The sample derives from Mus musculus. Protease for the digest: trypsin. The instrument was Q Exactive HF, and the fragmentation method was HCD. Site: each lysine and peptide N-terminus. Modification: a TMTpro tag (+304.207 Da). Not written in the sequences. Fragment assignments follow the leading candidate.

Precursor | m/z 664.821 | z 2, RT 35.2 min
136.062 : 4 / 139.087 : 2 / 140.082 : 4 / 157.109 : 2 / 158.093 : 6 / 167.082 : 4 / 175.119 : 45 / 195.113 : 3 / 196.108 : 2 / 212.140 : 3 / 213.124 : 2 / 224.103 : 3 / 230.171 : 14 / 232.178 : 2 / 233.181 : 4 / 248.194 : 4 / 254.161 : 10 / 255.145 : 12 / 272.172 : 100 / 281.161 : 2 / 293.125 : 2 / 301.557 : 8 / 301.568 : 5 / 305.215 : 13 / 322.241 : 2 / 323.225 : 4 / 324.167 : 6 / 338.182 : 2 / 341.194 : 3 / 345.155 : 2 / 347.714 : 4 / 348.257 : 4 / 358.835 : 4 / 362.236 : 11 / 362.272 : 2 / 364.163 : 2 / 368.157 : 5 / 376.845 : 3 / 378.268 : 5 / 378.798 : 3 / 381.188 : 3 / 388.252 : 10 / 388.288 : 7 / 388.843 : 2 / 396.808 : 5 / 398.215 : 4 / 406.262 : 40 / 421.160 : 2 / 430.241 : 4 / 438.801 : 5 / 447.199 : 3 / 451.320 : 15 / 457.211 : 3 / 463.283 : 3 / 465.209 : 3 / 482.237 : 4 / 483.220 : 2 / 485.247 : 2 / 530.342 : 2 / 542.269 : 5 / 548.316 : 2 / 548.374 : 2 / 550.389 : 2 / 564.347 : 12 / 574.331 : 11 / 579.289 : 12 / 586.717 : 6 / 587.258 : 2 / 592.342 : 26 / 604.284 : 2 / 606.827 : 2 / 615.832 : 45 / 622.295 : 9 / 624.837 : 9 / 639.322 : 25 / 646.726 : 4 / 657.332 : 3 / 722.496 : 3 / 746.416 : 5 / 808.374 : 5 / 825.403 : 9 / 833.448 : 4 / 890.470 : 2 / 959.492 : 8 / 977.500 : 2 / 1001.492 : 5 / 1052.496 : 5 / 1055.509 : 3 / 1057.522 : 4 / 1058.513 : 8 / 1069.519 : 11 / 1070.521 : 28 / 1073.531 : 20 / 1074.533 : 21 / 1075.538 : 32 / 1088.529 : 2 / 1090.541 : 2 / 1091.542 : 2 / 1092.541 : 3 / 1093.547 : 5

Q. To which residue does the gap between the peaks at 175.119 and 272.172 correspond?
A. A gap of 97.053 fits proline (P), residue mass 97.053.

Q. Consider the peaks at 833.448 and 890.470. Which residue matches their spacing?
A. Delta = 57.022; match: glycine (G) (residue mass 57.021).

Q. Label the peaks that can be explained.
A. y1 (175.119) | y2 (272.172) | b1 (406.262) | b2 (592.342) | b4 (746.416) | b5 (833.448) | b6 (890.470) | y1-H2O (157.109) | y1-NH3 (158.093) | y2-H2O (254.161) | y2-NH3 (255.145) | y3-H3PO4 (341.194) | y3-H2O (421.160) | y4-H3PO4 (398.215) | y5-H3PO4 (485.247) | y6-H3PO4 (542.269) | y7-H3PO4 (639.322) | y8-H3PO4 (825.403) | b2-H2O (574.331) | b7-H3PO4 (959.492) | a1 (378.268) | a2 (564.347) | prec-H3PO4 2+ (615.832) | cleaved tag (305.215)

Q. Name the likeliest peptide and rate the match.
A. TWPGSGS[Phospho]PR (confident)

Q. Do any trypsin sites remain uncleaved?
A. It has none.

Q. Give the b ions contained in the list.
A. b1, b2, b4, b5 and b6.

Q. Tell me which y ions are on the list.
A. y1 and y2.